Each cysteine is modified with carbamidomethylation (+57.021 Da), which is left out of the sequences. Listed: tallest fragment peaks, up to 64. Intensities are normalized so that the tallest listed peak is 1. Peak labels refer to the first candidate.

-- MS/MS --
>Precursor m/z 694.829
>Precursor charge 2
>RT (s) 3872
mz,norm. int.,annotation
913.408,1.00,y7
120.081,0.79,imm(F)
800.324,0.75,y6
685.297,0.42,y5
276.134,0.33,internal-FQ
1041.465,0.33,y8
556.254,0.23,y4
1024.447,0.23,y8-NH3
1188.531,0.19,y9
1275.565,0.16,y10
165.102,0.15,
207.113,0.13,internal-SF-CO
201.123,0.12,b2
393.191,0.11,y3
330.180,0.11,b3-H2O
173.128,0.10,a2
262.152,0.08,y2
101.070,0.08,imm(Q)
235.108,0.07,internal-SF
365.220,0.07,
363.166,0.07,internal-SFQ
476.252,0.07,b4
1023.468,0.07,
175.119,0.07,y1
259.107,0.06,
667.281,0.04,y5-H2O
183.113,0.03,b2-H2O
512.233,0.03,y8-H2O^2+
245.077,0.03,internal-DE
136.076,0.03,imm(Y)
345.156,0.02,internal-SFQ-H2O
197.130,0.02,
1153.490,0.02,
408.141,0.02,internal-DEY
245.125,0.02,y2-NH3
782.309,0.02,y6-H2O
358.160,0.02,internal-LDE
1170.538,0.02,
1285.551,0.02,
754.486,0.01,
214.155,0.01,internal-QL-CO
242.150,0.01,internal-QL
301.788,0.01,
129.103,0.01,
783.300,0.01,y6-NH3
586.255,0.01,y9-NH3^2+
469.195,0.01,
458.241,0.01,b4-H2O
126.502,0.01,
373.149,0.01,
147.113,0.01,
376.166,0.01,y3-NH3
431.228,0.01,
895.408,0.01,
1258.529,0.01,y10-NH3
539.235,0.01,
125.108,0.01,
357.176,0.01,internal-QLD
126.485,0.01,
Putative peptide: LSFQLDEYMSR
Reliability: 0.99
Modifications: none; Monoisotopic mass: 1387.6442 Da; Protein's organism: Sordaria macrospora; Precursor neutral mass: 1387.643 Da; Order not shown by the fragments: none

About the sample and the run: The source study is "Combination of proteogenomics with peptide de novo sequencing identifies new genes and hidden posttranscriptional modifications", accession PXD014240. In terms of species, the sample is from Sordaria macrospora. Recorded for this sample: strain: R19027 (wild type); genotype: wild type; genome: PRJNA391581; material: mycelium; time: 7 days; medium: BMM liquid medium; method: trypsin digestion, pH 8. Proteins were proteolysed with trypsin.